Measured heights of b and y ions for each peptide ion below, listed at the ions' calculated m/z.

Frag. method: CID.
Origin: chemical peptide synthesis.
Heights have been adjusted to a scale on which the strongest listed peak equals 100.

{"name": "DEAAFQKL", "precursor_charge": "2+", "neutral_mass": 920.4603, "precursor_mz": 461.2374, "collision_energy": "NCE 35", "peaks": [[677.398, 100, "y6"], [245.077, 77, "b2"], [535.324, 75, "y4"], [606.361, 58, "y5"], [387.151, 53, "b4"], [316.114, 49, "b3"], [790.373, 29, "b7"], [395.690, 29, "b7^2"], [388.255, 27, "y3"], [662.278, 22, "b6"], [260.197, 18, "y2"], [534.219, 17, "b5"], [339.203, 4, "y6^2"], [132.102, 2, "y1"], [268.166, 1, "y4^2"], [806.441, 1, "y7"]]}

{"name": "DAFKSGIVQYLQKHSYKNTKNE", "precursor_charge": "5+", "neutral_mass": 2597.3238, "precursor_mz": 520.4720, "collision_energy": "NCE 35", "peaks": [[594.304, 100, "y14^3"], [719.372, 47, "b7"], [713.039, 44, "y18^3"], [551.618, 38, "y13^3"], [606.288, 37, "b6"], [665.355, 18, "b17^3"], [826.923, 11, "y13^2"], [187.071, 10, "b2"], [462.235, 10, "b4"], [684.029, 9, "y17^3"], [491.246, 8, "y4"], [818.441, 8, "b8"], [745.392, 7, "y12^2"], [409.724, 6, "b8^2"], [611.827, 6, "b11^2"], [568.302, 5, "b15^3"], [560.773, 5, "y9^2"], [688.849, 5, "y11^2"], [539.291, 5, "b14^3"], [459.569, 4, "y11^3"], [360.190, 3, "b7^2"], [374.184, 3, "y9^3"], [555.285, 3, "b10^2"], [262.103, 3, "y2"], [245.133, 3, "y6^3"], [334.140, 3, "b3"], [473.753, 3, "b9^2"], [946.499, 2, "b9"], [703.369, 2, "b18^3"], [390.198, 2, "y3"], [890.952, 2, "y14^2"], [733.384, 2, "y6"], [303.148, 2, "y5^2"], [303.648, 2, "b6^2"], [549.267, 2, "b5"], [828.440, 1, "y21^3"], [779.750, 1, "b20^3"], [328.498, 1, "y8^3"], [416.883, 1, "y10^3"], [367.196, 1, "y6^2"], [817.764, 1, "b21^3"], [896.447, 1, "y7"], [148.060, 1, "y1"], [246.127, 1, "y4^2"], [933.481, 1, "b16^2"], [299.487, 1, "y7^3"], [983.479, 1, "y8"], [940.487, 1, "y15^2"], [1120.538, 1, "y9"], [1109.563, 1, "b10"], [275.137, 1, "b5^2"], [1222.647, 1, "b11"], [1169.121, 1, "b20^2"]]}

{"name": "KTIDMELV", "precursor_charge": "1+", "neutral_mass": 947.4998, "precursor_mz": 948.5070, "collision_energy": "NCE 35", "peaks": [[831.428, 100, "b7"], [718.344, 22, "b6"], [491.253, 10, "y4"], [458.261, 6, "b4"], [719.364, 3, "y6"], [820.412, 3, "y7"], [589.301, 3, "b5"], [606.280, 2, "y5"], [343.234, 1, "b3"], [360.213, 1, "y3"]]}

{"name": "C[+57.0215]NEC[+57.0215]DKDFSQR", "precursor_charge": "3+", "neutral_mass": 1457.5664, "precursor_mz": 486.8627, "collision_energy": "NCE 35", "peaks": [[390.210, 100, "y3"], [592.754, 98, "y9^2"], [528.232, 68, "y8^2"], [537.278, 57, "y4"], [652.305, 43, "y5"], [649.775, 43, "y10^2"], [461.655, 30, "b7^2"], [448.217, 23, "y7^2"], [275.081, 20, "b2"], [404.123, 17, "b3"], [404.142, 17, "b6^2"], [303.178, 13, "y2"], [679.181, 12, "b5"], [269.143, 9, "y4^2"], [535.189, 8, "b8^2"], [175.119, 6, "y1"], [564.154, 5, "b4"], [922.303, 4, "b7"], [642.735, 3, "b10^2"], [807.276, 3, "b6"], [326.656, 2, "y5^2"], [195.608, 2, "y3^2"], [780.400, 1, "y6"], [895.427, 1, "y7"], [578.705, 1, "b9^2"], [1069.371, 1, "b8"], [1055.458, 1, "y8"], [1156.403, 1, "b9"], [152.092, 1, "y2^2"]]}

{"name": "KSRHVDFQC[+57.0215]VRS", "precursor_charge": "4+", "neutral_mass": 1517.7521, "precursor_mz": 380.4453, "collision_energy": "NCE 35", "peaks": [[372.235, 100, "b3"], [333.510, 98, "b8^3"], [361.219, 55, "y3"], [521.250, 53, "y4"], [499.762, 44, "b8^2"], [362.198, 33, "b6^2"], [262.151, 33, "y2"], [435.733, 25, "b7^2"], [419.877, 13, "b10^3"], [261.129, 12, "y4^2"], [471.910, 11, "b11^3"], [398.692, 10, "y6^2"], [386.854, 10, "b9^3"], [579.777, 7, "b9^2"], [325.158, 5, "y5^2"], [464.226, 4, "y11^3"], [509.294, 4, "b4"], [505.740, 3, "y8^2"], [435.216, 3, "y10^3"], [241.801, 2, "b6^3"], [181.113, 2, "y3^2"], [255.151, 2, "b4^2"], [290.824, 1, "b7^3"], [203.459, 1, "b5^3"], [629.311, 1, "b10^2"], [723.390, 1, "b6"], [608.363, 1, "b5"], [216.134, 1, "b2"]]}

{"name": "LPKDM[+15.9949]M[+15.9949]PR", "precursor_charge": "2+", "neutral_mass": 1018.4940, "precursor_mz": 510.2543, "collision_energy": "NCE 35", "peaks": [[453.712, 100, "y7^2"], [405.186, 85, "y6^2"], [681.269, 25, "y5"], [566.242, 17, "y4"], [809.364, 15, "y6"], [272.172, 8, "y2"], [339.239, 7, "b3"], [601.301, 7, "b5"], [211.144, 5, "b2"], [419.207, 5, "y3"], [374.672, 5, "b6^2"], [175.119, 5, "y1"], [423.198, 4, "b7^2"], [906.417, 3, "y7"], [341.138, 2, "y5^2"], [748.337, 2, "b6"], [845.390, 1, "b7"], [301.154, 1, "b5^2"]]}

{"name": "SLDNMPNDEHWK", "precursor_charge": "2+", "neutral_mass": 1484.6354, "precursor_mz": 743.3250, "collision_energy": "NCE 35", "peaks": [[925.416, 100, "y7"], [561.234, 19, "b5"], [643.267, 14, "y10^2"], [1056.457, 9, "y8"], [1153.458, 7, "b10"], [585.753, 7, "y9^2"], [599.294, 6, "y4"], [333.192, 5, "y2"], [430.193, 5, "b4"], [1339.537, 4, "b11"], [1170.500, 4, "y9"], [463.212, 4, "y7^2"], [1285.527, 4, "y10"], [470.251, 4, "y3"], [714.321, 2, "y5"], [828.363, 2, "y6"], [887.356, 2, "b8"], [316.150, 2, "b3"], [699.809, 2, "y11^2"], [528.732, 2, "y8^2"], [577.233, 1, "b10^2"], [1016.399, 1, "b9"], [658.286, 1, "b6"], [670.272, 1, "b11^2"], [772.329, 1, "b7"], [201.123, 1, "b2"]]}

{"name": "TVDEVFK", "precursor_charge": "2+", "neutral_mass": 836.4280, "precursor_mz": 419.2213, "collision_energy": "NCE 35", "peaks": [[637.319, 100, "y5"], [201.123, 22, "b2"], [736.388, 2, "y6"], [522.292, 2, "y4"], [294.181, 1, "y2"], [316.150, 1, "b3"], [368.697, 1, "y6^2"], [393.250, 1, "y3"], [147.113, 1, "y1"], [691.330, 1, "b6"], [544.261, 1, "b5"], [445.193, 1, "b4"], [319.163, 1, "y5^2"]]}

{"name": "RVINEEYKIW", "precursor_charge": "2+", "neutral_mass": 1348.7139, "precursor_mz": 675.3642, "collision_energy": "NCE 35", "peaks": [[573.319, 100, "b9^2"], [1032.547, 47, "b8"], [904.452, 33, "b7"], [741.389, 20, "b6"], [318.181, 9, "y2"], [609.340, 7, "y4"], [516.777, 4, "b8^2"], [612.346, 4, "b5"], [446.276, 3, "y3"], [205.097, 2, "y1"], [483.304, 2, "b4"], [1145.631, 2, "b9"], [369.261, 2, "b3"], [738.382, 1, "y5"], [371.198, 1, "b6^2"], [867.425, 1, "y6"], [491.237, 1, "y7^2"], [256.177, 1, "b2"], [597.314, 1, "y9^2"], [981.468, 1, "y7"], [306.677, 1, "b5^2"], [1094.552, 1, "y8"], [1193.620, 1, "y9"], [434.216, 1, "y6^2"]]}

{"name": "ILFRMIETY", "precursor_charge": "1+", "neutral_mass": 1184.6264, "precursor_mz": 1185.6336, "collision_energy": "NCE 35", "peaks": [[903.512, 100, "b7"], [1004.560, 39, "b8"], [530.345, 22, "b4"], [661.385, 13, "b5"], [959.466, 12, "y7"], [774.469, 12, "b6"], [812.397, 6, "y6"], [374.244, 3, "b3"], [1072.550, 3, "y8"], [525.255, 1, "y4"], [656.296, 1, "y5"], [412.171, 1, "y3"]]}

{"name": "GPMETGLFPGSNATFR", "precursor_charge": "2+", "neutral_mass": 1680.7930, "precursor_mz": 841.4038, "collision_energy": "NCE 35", "peaks": [[849.421, 100, "y8"], [996.490, 47, "y9"], [1166.595, 16, "y11"], [833.386, 11, "b8"], [1267.643, 11, "y12"], [686.318, 9, "b7"], [1109.574, 7, "y10"], [752.369, 3, "y7"], [415.165, 3, "b4"], [516.212, 3, "b5"], [608.315, 2, "y5"], [1396.686, 2, "y13"], [695.347, 2, "y6"], [555.291, 2, "y10^2"], [573.234, 2, "b6"], [423.235, 2, "y3"], [930.439, 1, "b9"], [1507.689, 1, "b15"], [1074.492, 1, "b11"], [494.272, 1, "y4"], [1259.573, 1, "b13"], [987.460, 1, "b10"], [322.187, 1, "y2"], [1360.620, 1, "b14"], [812.893, 1, "y15^2"], [698.846, 1, "y13^2"], [1188.535, 1, "b12"], [764.367, 1, "y14^2"], [286.122, 1, "b3"], [1527.726, 1, "y14"], [634.325, 1, "y12^2"], [425.214, 1, "y8^2"], [583.801, 1, "y11^2"]]}

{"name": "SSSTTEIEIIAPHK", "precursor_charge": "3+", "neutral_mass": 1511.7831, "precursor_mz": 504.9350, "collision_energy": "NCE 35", "peaks": [[669.867, 100, "y12^2"], [626.351, 15, "y11^2"], [575.827, 13, "y10^2"], [713.383, 10, "y13^2"], [175.071, 9, "b2"], [452.262, 8, "y4"], [565.346, 4, "y5"], [381.224, 4, "y3"], [464.199, 4, "b5"], [460.782, 3, "y8^2"], [339.719, 3, "y6^2"], [678.430, 3, "y6"], [525.303, 3, "y9^2"], [683.846, 2, "b13^2"], [147.113, 2, "y1"], [404.240, 2, "y7^2"], [283.176, 2, "y5^2"], [284.172, 1, "y2"], [363.151, 1, "b4"], [807.472, 1, "y7"], [706.325, 1, "b7"], [262.103, 1, "b3"], [835.368, 1, "b8"], [920.556, 1, "y8"], [948.452, 1, "b9"], [593.241, 1, "b6"], [191.116, 1, "y3^2"], [1049.599, 1, "y9"], [1061.536, 1, "b10"], [1150.647, 1, "y10"]]}

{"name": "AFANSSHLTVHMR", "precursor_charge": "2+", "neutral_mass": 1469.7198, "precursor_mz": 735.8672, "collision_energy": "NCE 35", "peaks": [[643.334, 100, "y5"], [626.814, 69, "y11^2"], [756.419, 65, "y6"], [893.477, 62, "y7"], [443.218, 59, "y3"], [980.509, 49, "y8"], [828.400, 47, "b8"], [542.287, 40, "y4"], [591.296, 37, "y10^2"], [1067.542, 32, "y9"], [1028.516, 32, "b10"], [929.448, 29, "b9"], [700.349, 29, "y12^2"], [715.316, 28, "b7"], [1165.575, 23, "b11"], [1296.615, 15, "b12"], [1181.584, 14, "y10"], [306.159, 14, "y2"], [534.274, 11, "y9^2"], [1252.621, 10, "y11"], [583.291, 8, "b11^2"], [648.811, 7, "b12^2"], [490.758, 7, "y8^2"], [491.225, 7, "b5"], [447.242, 7, "y7^2"], [578.257, 6, "b6"], [404.193, 6, "b4"], [290.150, 4, "b3"], [219.113, 3, "b2"], [358.162, 2, "b7^2"], [465.227, 1, "b9^2"]]}